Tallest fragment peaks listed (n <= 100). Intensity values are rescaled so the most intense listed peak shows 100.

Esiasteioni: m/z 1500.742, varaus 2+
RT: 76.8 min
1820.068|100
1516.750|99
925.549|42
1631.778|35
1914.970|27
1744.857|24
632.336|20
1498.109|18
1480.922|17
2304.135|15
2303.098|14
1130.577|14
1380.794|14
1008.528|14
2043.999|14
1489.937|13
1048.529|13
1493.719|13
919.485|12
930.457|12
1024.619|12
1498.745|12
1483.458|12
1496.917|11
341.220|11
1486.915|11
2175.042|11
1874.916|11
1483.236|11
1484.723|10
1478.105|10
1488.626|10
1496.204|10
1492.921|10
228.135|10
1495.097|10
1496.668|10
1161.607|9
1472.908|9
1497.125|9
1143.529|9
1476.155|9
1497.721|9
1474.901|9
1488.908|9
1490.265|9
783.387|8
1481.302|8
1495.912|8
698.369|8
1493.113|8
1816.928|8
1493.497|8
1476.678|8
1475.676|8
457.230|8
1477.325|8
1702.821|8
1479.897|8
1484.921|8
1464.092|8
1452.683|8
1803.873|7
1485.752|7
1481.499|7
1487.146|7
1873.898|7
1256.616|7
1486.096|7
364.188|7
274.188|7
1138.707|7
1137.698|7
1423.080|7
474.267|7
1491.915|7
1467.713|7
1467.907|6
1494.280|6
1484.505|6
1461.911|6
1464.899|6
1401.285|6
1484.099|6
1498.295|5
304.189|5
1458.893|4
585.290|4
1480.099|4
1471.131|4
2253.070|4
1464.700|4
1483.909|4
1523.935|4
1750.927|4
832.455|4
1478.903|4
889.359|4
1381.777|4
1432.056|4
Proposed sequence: LLDDIQGAMEGLLDPEEIESSLGTAEVR
Est. probability: 0.99
Could also be: -
Chemical formula: C127H210N32O49S
Backbone bonds with an ion: 16 of 27
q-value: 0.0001
Species: Synechocystis sp.
Observed mass: 2999.469 Da
Fragment assignments:
m/z 274.188: y2
m/z 457.230: b4
m/z 474.267: y4
m/z 632.336: y6
m/z 698.369: b6
m/z 832.455: y8
m/z 919.485: y9
m/z 1048.529: y10
m/z 1143.529: b11
m/z 1161.607: y11
m/z 1256.616: b12
m/z 1467.713: b14-NH3
m/z 1484.723: b14
m/z 1498.745: y14-H2O
m/z 1516.750: y14
m/z 1631.778: y15
m/z 1744.857: y16
m/z 1914.970: y18
m/z 2043.999: y19
m/z 2175.042: y20
m/z 2303.098: y22

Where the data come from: The analysed material came from Synechocystis sp. PCC 6803 substr. GT-I. Sample conditions: strain: PCC 6803 substrain GT-I; material: cells; medium: BG-11; setting: turbidostat photobioreactor, artificial day-night light regime, 7% CO2. Digestion enzyme: trypsin. The mass spectrometer used was Q Exactive HF, with HCD as the fragmentation method.